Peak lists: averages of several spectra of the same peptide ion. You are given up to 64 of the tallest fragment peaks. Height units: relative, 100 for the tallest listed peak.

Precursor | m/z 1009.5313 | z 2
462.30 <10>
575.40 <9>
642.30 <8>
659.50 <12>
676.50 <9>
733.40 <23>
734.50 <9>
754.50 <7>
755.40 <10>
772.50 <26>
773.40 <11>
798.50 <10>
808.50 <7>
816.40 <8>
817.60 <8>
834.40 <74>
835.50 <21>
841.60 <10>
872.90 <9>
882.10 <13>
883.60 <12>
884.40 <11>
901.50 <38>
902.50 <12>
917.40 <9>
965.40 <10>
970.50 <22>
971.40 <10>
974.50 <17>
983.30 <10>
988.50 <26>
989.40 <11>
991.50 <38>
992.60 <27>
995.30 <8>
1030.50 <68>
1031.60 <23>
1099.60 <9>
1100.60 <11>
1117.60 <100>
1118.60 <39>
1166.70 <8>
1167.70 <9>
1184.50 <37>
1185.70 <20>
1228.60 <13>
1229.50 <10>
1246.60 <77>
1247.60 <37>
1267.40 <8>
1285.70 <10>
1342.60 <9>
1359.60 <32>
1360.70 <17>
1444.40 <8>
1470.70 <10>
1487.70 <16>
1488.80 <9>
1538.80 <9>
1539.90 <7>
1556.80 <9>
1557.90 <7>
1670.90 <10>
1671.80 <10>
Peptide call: IAAFQQIESPVTGTLNSNK [secure]
Monoisotopic mass: 2017.0480 Da | Bonds covered: 14 of 18 | Source protein: Nucleoporin nup184 (nup184, Q9P7M8) | Location: 35-53
Peaks accounted for:
y4+: 462.30
y5+: 575.40
b6-NH3+: 642.30
y7+: 733.40
y7+ isotope: 734.50
b7-H2O+: 754.50
b7-NH3+: 755.40
b7+: 772.50
b7+ isotope: 773.40
y15++: 808.50
y8-H2O+: 816.40
y8+: 834.40
y8+ isotope: 835.50
y16++: 882.10
b8+: 901.50
b8+ isotope: 902.50
y17++: 917.40
b9-H2O+: 970.50
b9-H2O+ isotope: 971.40
b9+: 988.50
b9+ isotope: 989.40
y10+: 1030.50
y10+ isotope: 1031.60
y11+: 1117.60
y11+ isotope: 1118.60
b11+: 1184.50
b11+ isotope: 1185.70
y12-H2O+: 1228.60
y12-H2O+ isotope: 1229.50
y12+: 1246.60
y12+ isotope: 1247.60
b12+: 1285.70
b13+: 1342.60
y13+: 1359.60
y13+ isotope: 1360.70
y14-NH3+: 1470.70
y14+: 1487.70
y14+ isotope: 1488.80
b15-H2O+: 1538.80
b15+: 1556.80
b15+ isotope: 1557.90
b16+: 1670.90
b16+ isotope: 1671.80

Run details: Material from Schizosaccharomyces pombe was analysed. For these spectra the fragmentation method was CID. Expect fragment mass errors of up to 0.5 m/z.